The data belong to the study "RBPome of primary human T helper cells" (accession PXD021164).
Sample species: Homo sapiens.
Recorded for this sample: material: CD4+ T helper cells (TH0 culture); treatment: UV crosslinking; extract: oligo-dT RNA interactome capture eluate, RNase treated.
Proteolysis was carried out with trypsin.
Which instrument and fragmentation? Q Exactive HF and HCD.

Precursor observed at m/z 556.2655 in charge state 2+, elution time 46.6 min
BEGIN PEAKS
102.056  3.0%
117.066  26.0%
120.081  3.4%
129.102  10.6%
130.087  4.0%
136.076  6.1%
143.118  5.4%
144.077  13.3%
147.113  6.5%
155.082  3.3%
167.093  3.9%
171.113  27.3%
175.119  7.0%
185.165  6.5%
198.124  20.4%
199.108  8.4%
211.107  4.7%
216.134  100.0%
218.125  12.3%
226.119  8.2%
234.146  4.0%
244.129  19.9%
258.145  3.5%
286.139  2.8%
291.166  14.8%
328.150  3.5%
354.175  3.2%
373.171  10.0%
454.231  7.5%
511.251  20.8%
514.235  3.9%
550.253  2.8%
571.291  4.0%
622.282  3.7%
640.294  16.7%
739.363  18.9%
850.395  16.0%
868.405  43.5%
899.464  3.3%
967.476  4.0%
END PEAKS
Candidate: (cam)-SVEVEGYGSK
Assignment confidence: 80%
Close rivals: something else - 20%
Ion assignments:
102.056 → Imm-E
117.066 → a1
129.102 → y1-H2O
130.087 → y1-NH3
136.076 → Imm-Y
147.113 → y1
216.134 → a2
226.119 → b2-H2O
234.146 → y2
244.129 → b2
286.139 → VEG internal
291.166 → y3
373.171 → b3
454.231 → y4
511.251 → y5
622.282 → y6-H2O
640.294 → y6
739.363 → y7
850.395 → y8-H2O
868.405 → y8
967.476 → y9